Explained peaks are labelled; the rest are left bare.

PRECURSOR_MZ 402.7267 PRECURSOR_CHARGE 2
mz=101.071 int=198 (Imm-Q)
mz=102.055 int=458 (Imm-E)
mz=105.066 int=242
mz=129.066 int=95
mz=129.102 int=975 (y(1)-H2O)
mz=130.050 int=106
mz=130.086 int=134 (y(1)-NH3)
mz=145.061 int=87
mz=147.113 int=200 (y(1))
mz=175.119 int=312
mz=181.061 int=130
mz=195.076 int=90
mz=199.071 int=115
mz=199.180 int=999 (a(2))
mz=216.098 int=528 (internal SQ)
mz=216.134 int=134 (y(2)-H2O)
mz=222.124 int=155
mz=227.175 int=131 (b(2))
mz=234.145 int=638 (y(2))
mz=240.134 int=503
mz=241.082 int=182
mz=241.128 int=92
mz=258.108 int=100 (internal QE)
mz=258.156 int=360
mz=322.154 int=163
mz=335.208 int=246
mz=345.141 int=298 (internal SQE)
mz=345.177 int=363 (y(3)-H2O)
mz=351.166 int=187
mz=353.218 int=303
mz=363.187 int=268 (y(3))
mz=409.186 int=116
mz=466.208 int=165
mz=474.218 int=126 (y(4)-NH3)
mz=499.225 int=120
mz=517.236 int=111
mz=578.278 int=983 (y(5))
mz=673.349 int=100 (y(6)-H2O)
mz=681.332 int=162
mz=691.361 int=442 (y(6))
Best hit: ILSQESK (very strong, 99%)
Modified residues: none
Elemental formula: C34H61N9O13
Calculated mass: 803.4389 Da
Peptide ends: one end was not made by the enzyme
Order not shown by the fragments: S3-Q4

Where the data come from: Sampled organism(s): Rattus norvegicus. The sample: method: nanoLC-MS/MS, data-dependent acquisition, label-free. Protease: trypsin.